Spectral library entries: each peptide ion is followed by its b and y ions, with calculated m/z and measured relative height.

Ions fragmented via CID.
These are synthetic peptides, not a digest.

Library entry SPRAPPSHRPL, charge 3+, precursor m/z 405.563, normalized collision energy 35
206.619(0.05)[b4++] 229.155(0.16)[y2]
255.145(1.00)[b5++] 261.661(0.58)[y4++]
303.672(0.37)[b6++] 341.193(0.11)[b3]
347.188(0.11)[b7++] 353.703(0.11)[y6++]
385.256(0.42)[y3] 412.230(0.42)[b4]
415.717(0.05)[b8++] 493.768(0.21)[b9++]
509.283(0.11)[b5] 522.315(0.68)[y4]
542.294(0.05)[b10++] 564.325(0.11)[y10++]
609.347(0.53)[y5] 693.368(0.21)[b7]
706.399(0.26)[y6]

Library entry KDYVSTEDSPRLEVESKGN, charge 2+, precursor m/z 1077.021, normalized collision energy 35
405.209(0.10)[y4] 407.193(0.03)[b3]
506.261(0.09)[b4] 516.278(0.03)[y9++]
534.252(0.03)[y5] 593.293(0.04)[b5]
608.320(0.02)[y11++] 633.320(0.05)[y6]
694.341(0.02)[b6] 762.363(0.02)[y7]
810.399(0.04)[b14++] 823.383(0.11)[b7]
824.395(0.06)[y15++] 873.929(0.02)[y16++]
874.921(0.13)[b15++] 875.447(0.01)[y8]
918.437(0.11)[b16++] 938.410(1.00)[b8]
955.461(0.59)[y17++] 982.484(0.92)[b17++]
1010.995(0.45)[b18++] 1012.974(0.54)[y18++]
1025.442(0.12)[b9] 1031.548(0.06)[y9]
1122.495(0.02)[b10] 1128.601(0.17)[y10]
1215.633(0.92)[y11] 1278.596(0.05)[b11]
1330.660(0.19)[y12] 1391.680(0.03)[b12]
1459.702(0.12)[y13] 1520.723(0.13)[b13]
1560.750(0.05)[y14] 1619.791(0.09)[b14]
1647.782(0.20)[y15] 1746.850(0.02)[y16]
1748.834(0.20)[b15] 1835.866(0.05)[b16]
1909.914(0.02)[y17]

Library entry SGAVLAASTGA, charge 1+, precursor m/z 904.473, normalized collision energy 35
315.166(0.01)[b4] 406.193(0.03)[y5]
428.250(0.06)[b5] 477.230(0.13)[y6]
499.287(0.31)[b6] 570.325(1.00)[b7]
590.314(0.18)[y7] 657.357(0.47)[b8]
689.383(0.05)[y8] 758.404(0.67)[b9]
760.420(0.03)[y9] 815.426(0.58)[b10]